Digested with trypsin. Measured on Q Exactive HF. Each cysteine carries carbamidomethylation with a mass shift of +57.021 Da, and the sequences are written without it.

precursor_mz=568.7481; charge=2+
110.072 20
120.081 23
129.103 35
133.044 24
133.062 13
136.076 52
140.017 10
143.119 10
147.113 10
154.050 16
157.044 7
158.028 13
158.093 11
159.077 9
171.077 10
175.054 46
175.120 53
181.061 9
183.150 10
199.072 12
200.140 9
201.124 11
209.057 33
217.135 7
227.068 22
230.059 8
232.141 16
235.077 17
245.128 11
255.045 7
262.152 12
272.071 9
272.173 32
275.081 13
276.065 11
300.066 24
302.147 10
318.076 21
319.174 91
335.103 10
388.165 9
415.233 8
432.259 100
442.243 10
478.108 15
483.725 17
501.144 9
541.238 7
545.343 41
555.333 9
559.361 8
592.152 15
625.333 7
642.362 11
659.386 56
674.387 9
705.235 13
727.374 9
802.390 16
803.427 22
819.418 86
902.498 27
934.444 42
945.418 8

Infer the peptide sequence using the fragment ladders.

Precursor at m/z 568.7481 and 2+, hence neutral mass 1135.482 Da.

Beginning at water plus a proton (19.018), read the y ions from the C-terminus:
y1 175.120: +156.102 = R
y2 262.152: +87.032 = S
y3 319.174: +57.022 = G
y4 432.259: +113.085 = L/I
y5 545.343: +113.084 = L/I
y6 659.386: +114.043 = N
y7 819.418: +160.032 = C(+57.02)
y8 934.444: +115.026 = D
Intact peptide (MH+) less the final y ion: 202.04 = tentatively D + S, order unknown

From a start of one proton (1.007), the b ions read from the N-terminal end:
b ion 318.076: +317.069 = a gap (residues unknown)
b ion 478.108: +160.032 = C(+57.02)
b ion 592.152: +114.044 = N
b ion 705.235: +113.083 = L/I

What the steps support is <202.04>DCNLLGSR; they leave the rest open. Each L may be isoleucine.

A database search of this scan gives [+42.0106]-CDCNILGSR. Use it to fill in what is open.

[+42.0106]-C[+57.0215] accounts for the 202.04 gap (calc. 202.041).
Its calculated mass is 1135.475 Da, and the precursor gives 1135.482.

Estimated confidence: strong, 90%
Interpreted peaks:
mz,ion
133.044,immonium C(cam)
158.093,y1-NH3
175.054,a1
175.120,y1
245.128,y2-NH3
262.152,y2
275.081,int CN
276.065,int DC
300.066,b2-H2O
302.147,y3-NH3
318.076,b2
319.174,y3
388.165,int CNI
415.233,y4-NH3
432.259,y4
478.108,b3
545.343,y5
592.152,b4
642.362,y6-NH3
659.386,y6
705.235,b5
802.390,y7-NH3
819.418,y7
934.444,y8